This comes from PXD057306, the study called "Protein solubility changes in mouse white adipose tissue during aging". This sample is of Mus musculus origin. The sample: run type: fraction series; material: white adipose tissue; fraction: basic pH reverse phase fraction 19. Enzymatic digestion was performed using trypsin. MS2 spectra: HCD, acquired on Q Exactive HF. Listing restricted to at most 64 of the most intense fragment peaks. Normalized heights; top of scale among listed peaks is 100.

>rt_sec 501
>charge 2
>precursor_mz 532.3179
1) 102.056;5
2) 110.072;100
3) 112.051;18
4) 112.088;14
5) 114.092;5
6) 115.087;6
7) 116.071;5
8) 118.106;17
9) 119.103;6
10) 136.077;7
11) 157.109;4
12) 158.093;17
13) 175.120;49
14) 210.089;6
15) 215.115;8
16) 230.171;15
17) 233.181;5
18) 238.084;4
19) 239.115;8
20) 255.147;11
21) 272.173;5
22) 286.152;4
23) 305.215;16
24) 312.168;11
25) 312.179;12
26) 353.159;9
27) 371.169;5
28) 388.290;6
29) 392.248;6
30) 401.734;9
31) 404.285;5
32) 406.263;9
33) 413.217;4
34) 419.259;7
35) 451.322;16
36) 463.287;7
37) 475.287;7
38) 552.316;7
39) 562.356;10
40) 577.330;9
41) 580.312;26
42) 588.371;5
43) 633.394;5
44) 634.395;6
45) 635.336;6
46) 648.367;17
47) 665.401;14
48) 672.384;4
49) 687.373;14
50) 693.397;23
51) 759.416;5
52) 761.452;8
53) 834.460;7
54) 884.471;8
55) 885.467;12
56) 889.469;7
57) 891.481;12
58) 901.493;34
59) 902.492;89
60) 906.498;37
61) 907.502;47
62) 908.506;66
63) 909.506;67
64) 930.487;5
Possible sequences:
- [TMTpro]-SQGALAGR | probable, 90%
Modifications: a TMTpro tag on the N-terminus
Formula: C38[13C]7H79N13[15N]2O14
Monoisotopic mass: 1062.6106 Da
Precursor mass error: +10.0 ppm
Cleavages seen: 5 of 7
Protein: Receptor expression-enhancing protein 4 (Reep4, Q8K072)
Protein positions: 140-147
Interpreted peaks: 112.09 = immonium R-NH3 | 157.11 = y1-H2O | 158.09 = y1-NH3 | 175.12 = y1 | 215.12 = y2-NH3 | 286.15 = y3-NH3 | 305.22 = tag ion | 392.25 = b1 | 577.33 = b3 | 648.37 = b4 | 672.38 = y7 | 761.45 = b5